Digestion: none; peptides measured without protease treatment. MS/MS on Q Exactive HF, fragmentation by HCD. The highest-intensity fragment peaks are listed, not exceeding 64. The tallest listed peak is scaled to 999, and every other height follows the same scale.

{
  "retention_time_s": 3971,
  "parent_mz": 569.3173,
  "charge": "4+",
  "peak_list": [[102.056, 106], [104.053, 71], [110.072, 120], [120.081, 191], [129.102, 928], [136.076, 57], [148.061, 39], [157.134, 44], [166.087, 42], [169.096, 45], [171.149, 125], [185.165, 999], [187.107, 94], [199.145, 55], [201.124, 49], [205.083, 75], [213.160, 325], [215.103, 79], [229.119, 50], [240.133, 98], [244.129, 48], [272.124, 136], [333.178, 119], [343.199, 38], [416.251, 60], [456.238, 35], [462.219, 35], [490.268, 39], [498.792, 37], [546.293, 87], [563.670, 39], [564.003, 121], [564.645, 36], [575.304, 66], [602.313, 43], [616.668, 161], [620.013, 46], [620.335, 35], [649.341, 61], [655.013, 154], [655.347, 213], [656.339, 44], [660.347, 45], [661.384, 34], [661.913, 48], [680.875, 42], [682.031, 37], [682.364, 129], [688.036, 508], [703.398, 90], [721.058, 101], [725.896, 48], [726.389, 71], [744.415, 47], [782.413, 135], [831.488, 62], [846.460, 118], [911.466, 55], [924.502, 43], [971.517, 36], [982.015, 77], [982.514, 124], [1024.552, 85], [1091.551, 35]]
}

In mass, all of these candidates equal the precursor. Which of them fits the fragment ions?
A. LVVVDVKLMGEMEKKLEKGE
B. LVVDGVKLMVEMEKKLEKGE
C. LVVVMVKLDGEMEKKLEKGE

(B)
For the b and y ions, the match counts are 14 for A, 20 for B and 14 for C.

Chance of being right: 99%
Fragment ions: 185.165 a2 | 688.036 y18^3 | 213.160 b2 | 655.347 y17^3 13C | 616.668 y16^3 | 655.013 y17^3 | 272.124 internal-VDG | 782.413 y13^2 | 171.149 internal-VV-28 | 982.514 y17^2 13C | 333.178 y3 | 846.460 y14^2 | 102.056 Imm-E | 721.058 y19^3 | 187.107 internal-VD-28 | 703.398 y6 | 546.293 y9^2 | 215.103 internal-VD | 982.015 y17^2 | 205.083 y2 | 104.053 Imm-M | 575.304 y5 | 831.488 y7 | 649.341 b12-17^2 | 416.251 y7^2 | 199.145 internal-VV | 229.119 internal-VE | 201.124 internal-VE-28 | 660.347 y11^2 | 924.502 y16^2 | 148.061 y1 | 343.199 y6-18^2 | 564.645 y14^3 | 462.219 y4